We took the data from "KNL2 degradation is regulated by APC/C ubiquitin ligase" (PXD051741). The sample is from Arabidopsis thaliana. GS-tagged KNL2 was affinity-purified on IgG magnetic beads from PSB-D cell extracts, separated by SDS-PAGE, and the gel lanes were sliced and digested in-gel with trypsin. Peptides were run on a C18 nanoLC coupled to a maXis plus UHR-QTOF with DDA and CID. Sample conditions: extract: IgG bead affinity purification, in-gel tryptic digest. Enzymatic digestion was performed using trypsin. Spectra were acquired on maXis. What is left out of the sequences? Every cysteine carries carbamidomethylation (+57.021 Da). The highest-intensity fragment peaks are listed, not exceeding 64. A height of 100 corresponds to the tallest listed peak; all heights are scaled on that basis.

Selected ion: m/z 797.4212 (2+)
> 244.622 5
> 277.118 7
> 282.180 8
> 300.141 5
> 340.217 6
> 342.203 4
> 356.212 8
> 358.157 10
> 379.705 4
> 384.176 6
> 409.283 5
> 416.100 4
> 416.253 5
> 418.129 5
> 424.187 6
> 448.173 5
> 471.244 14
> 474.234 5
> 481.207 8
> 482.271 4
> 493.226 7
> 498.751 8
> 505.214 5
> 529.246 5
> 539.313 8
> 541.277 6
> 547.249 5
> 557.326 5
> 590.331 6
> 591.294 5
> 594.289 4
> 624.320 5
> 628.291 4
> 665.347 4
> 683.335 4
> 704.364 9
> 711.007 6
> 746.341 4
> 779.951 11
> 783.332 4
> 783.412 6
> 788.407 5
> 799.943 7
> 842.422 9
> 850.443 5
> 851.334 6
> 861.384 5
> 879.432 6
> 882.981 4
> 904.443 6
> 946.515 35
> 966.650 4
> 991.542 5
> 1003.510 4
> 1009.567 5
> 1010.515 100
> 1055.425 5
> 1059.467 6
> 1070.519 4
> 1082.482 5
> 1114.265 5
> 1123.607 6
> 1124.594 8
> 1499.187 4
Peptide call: LDLELPALLYM[Oxidation]MR
Match confidence: 50%
Other possibilities: LDLELPALLYMM[Oxidation]R 40%
Measured neutral mass: 1592.828 Da
Peak annotations for the first candidate:
  1010.515 y8
  946.515 y8-64
  471.244 b4
  358.157 int DLE
  842.422 y6
  282.180 int LPA
  1123.607 y9
  424.187 int LYM[Oxidation]
  788.407 precursor-18^2
  665.347 y5-64
  342.203 b3